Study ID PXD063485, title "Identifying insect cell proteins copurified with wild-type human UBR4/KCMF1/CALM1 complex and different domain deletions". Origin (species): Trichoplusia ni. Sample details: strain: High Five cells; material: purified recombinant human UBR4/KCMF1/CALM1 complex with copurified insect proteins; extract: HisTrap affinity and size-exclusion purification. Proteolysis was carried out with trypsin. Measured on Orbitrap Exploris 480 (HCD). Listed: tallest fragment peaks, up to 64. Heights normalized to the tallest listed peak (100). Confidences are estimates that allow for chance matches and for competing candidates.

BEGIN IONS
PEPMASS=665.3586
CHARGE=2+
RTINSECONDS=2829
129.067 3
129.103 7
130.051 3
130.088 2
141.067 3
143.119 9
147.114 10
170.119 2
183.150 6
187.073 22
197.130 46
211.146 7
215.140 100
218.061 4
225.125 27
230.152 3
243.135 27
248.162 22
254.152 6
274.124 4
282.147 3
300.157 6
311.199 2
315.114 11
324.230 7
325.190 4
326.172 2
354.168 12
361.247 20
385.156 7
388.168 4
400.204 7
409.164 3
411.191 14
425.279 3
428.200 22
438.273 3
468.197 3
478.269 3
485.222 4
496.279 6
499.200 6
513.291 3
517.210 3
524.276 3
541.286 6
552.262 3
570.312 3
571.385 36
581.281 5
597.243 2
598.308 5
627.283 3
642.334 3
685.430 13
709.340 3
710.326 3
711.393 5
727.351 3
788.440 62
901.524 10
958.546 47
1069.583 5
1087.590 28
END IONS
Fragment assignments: 147.114 = y1 +K, 248.162 = y2 +T, 361.247 = y3 +I, 571.385 = y5 +PI, 685.430 = y6 +N, 788.440 = y7 +C, 901.524 = y8 +I, 958.546 = y9 +G, 1087.590 = y10 +E, 243.135 = b2 +EL, 129.103 = y1-H2O, 130.088 = y1-NH3, 230.152 = y2-H2O, 1069.583 = y10-H2O, 225.125 = b2-H2O, 354.168 = b3-H2O, 411.191 = b4-H2O, 524.276 = b5-H2O, 627.283 = b6-H2O, 215.140 = a2, 183.150 = int. PI-CO, 187.073 = int. EG, 211.146 = int. PI, 218.061 = int. CN, 274.124 = int. GIC, 282.147 = int. LEG-H2O, 300.157 = int. LEG, 315.114 = int. CNP, 324.230 = int. PII, 325.190 = int. NPI, 388.168 = int. GICN, 425.279 = int. PIIT, 428.200 = int. ICNP, 438.273 = int. NPII
Assignment: ELEGICNPIITK (99%)
PTMs: none | Formula: C58H100N14O19S | Bond coverage: 9 of 11 | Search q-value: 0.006 | Neutral mass: 1328.703 Da | Residues the ladder does not order: E1-L2, P8-I9